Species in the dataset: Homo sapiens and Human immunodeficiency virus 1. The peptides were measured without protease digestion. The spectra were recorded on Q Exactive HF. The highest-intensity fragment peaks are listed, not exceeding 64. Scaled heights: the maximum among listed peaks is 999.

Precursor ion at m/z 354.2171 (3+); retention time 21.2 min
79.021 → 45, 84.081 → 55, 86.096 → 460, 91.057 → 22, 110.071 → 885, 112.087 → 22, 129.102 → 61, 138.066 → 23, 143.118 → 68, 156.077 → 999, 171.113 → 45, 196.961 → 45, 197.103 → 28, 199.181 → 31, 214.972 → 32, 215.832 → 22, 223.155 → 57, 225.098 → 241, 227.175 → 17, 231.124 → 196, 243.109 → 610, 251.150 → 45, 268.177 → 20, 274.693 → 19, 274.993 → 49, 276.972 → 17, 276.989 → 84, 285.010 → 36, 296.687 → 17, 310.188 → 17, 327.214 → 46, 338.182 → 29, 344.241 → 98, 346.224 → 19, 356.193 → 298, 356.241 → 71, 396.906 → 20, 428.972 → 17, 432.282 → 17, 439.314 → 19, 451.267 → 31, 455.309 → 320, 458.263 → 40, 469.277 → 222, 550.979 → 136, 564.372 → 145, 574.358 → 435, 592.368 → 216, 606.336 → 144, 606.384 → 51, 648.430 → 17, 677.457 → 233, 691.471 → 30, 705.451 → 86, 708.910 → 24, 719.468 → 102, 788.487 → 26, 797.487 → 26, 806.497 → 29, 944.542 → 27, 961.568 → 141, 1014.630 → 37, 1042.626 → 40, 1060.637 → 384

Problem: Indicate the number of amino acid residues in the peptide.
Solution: 9 residues.

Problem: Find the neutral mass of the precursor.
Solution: 1059.629 Da, i.e. (m/z − 1.00728) × 3.

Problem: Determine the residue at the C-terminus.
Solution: It is histidine (H).

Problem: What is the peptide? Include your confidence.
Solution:
#1 VARKHIISH: 99%

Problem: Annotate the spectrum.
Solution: {"156.077": "y1", "110.071": "imm H", "243.109": "y2", "86.096": "imm L/I", "574.358": "b5-H2O", "1060.637": "precursor", "455.309": "b4", "356.193": "y3", "225.098": "y2-H2O", "677.457": "a6", "469.277": "y4", "592.368": "b5", "564.372": "a5", "606.336": "y5", "961.568": "y8", "705.451": "b6", "356.241": "int ARK", "143.118": "a2", "223.155": "int HI-CO", "84.081": "imm K-NH3", "327.214": "b3", "171.113": "b2", "251.150": "int HI", "199.181": "int II-CO", "451.267": "y4-H2O", "338.182": "y3-H2O", "944.542": "y8-NH3", "138.066": "y1-H2O", "112.087": "imm R-NH3", "310.188": "b3-NH3", "296.687": "b5^2", "227.175": "int II"}

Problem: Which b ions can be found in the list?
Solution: b2, b3, b4, b5 and b6.

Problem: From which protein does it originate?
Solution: Nuclear pore complex protein Nup160 (NUP160, Q12769, Homo sapiens), residues 830 to 838.